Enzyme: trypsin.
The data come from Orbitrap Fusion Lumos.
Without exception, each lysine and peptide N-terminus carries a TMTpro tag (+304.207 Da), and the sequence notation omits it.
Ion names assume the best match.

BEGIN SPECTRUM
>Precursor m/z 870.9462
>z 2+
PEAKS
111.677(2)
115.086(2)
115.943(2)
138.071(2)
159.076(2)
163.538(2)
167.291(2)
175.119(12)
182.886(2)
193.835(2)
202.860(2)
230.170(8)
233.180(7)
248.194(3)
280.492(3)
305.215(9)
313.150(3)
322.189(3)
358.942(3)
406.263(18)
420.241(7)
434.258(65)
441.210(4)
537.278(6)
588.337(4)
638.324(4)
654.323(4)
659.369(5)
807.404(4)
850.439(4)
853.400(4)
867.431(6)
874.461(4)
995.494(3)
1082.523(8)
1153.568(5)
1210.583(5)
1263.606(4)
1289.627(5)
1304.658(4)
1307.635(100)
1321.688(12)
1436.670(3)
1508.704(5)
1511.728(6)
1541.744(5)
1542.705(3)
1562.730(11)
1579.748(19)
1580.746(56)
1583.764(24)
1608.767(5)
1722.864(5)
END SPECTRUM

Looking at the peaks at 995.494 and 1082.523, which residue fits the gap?
Measured gap 87.029 versus residue mass 87.032: a match to serine (S).

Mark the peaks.
159.076 AS internal, 175.119 y1, 305.215 cleaved tag, 313.150 PGAS internal, 322.189 y2, 406.263 a1, 434.258 b1, 441.210 PGASQ internal, 537.278 y5, 588.337 b3, 638.324 y6, 654.323 y13^2+, 659.369 b4, 867.431 y8, 874.461 b6, 995.494 y9, 1082.523 y10, 1153.568 y11, 1210.583 y12, 1289.627 y13-H2O, 1307.635 y13

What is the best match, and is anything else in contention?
{"EPGASQTQTGASFR": "secure, 99%"}

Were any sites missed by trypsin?
No.

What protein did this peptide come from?
Collagen alpha-1(XVIII) chain (Col18a1, P39061), residues 592 to 605.

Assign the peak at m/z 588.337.
It is b3 at m/z 588.337: the first 3 residues (EPG), charge 1+.